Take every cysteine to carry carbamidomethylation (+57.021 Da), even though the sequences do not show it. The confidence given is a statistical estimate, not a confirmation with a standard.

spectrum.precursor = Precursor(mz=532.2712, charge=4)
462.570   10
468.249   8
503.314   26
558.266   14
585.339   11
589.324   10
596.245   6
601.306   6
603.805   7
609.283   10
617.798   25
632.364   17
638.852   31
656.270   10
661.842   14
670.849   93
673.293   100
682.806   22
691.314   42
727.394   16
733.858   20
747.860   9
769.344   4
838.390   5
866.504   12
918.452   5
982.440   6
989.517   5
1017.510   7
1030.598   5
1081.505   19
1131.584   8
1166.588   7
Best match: TREGNDLYREM(+15.99)IESGVIK
Est. probability: 90%
Could also be: -
Mods: oxidation on M11 | Chemical formula: C89H148N26O32S | Calculated mass: 2125.0474 Da | Mass error: +3.9 ppm | Bonds covered: 7 of 17 | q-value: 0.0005 | Neutral mass: 2125.056 Da | Order not fixed by the main ion series: T1-N5, R9-E10, E13-K18
Peaks accounted for:
m/z 558.27: b5
m/z 589.32: y10^2
m/z 609.28: b10-NH3^2
m/z 617.80: b10^2
m/z 632.36: y6
m/z 638.85: y11-CH4SO^2
m/z 656.27: b6-NH3
m/z 661.84: y11-H2O^2
m/z 670.85: y11^2
m/z 673.29: b6
m/z 682.81: b11-NH3^2
m/z 691.31: b11^2
m/z 727.39: y12^2
m/z 747.86: b12^2
m/z 769.34: b7-NH3

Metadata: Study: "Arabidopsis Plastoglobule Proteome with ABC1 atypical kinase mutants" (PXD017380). The sample under study is from Arabidopsis thaliana. enzyme=trypsin. Instrument used: Q Exactive.